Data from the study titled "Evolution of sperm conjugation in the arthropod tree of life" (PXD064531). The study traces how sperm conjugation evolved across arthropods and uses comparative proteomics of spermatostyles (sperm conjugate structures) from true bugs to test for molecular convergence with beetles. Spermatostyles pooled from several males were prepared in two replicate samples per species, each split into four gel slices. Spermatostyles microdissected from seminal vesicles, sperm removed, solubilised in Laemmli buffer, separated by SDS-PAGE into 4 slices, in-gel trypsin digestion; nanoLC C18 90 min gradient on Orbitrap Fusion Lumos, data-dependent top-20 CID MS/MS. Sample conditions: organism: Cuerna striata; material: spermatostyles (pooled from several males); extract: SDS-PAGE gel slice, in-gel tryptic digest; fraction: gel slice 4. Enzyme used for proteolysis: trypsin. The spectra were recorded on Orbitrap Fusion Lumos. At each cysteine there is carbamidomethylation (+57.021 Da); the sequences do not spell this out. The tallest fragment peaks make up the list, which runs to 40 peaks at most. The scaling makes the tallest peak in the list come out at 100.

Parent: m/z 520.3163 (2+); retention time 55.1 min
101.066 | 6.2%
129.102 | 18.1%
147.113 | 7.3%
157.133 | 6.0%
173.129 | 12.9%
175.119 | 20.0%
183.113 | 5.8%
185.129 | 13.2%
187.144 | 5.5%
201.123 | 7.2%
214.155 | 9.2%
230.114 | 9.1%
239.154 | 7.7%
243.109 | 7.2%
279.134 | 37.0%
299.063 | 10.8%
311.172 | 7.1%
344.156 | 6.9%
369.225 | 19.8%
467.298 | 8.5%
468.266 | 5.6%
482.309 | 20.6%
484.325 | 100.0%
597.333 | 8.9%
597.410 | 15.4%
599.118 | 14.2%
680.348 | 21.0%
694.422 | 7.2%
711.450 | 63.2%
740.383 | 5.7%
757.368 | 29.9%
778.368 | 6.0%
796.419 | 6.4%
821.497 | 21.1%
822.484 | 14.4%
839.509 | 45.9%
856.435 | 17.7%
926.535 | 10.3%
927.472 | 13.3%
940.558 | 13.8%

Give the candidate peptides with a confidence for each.
VTQNIPIVR [confident]

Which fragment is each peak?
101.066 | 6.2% ?
129.102 | 18.1% ?
147.113 | 7.3% ?
157.133 | 6.0% ?
173.129 | 12.9% a2
175.119 | 20.0% y1
183.113 | 5.8% b2-H2O
185.129 | 13.2% ?
187.144 | 5.5% ?
201.123 | 7.2% b2
214.155 | 9.2% ?
230.114 | 9.1% internal-TQ
239.154 | 7.7% ?
243.109 | 7.2% internal-QN
279.134 | 37.0% ?
299.063 | 10.8% ?
311.172 | 7.1% b3-H2O
344.156 | 6.9% internal-TQN
369.225 | 19.8% ?
467.298 | 8.5% y4-NH3
468.266 | 5.6% ?
482.309 | 20.6% ?
484.325 | 100.0% y4
597.333 | 8.9% ?
597.410 | 15.4% y5
599.118 | 14.2% ?
680.348 | 21.0% ?
694.422 | 7.2% y6-NH3
711.450 | 63.2% y6
740.383 | 5.7% ?
757.368 | 29.9% ?
778.368 | 6.0% ?
796.419 | 6.4% ?
821.497 | 21.1% ?
822.484 | 14.4% y7-NH3
839.509 | 45.9% y7
856.435 | 17.7% ?
926.535 | 10.3% ?
927.472 | 13.3% ?
940.558 | 13.8% y8
Probably mixed in: IAVCDIPPR (2+, m/z 520.78): 185.13 b2, 369.23 y3, 482.31 y4, 597.33 y5, 757.37 y6, 856.44 y7, 927.47 y8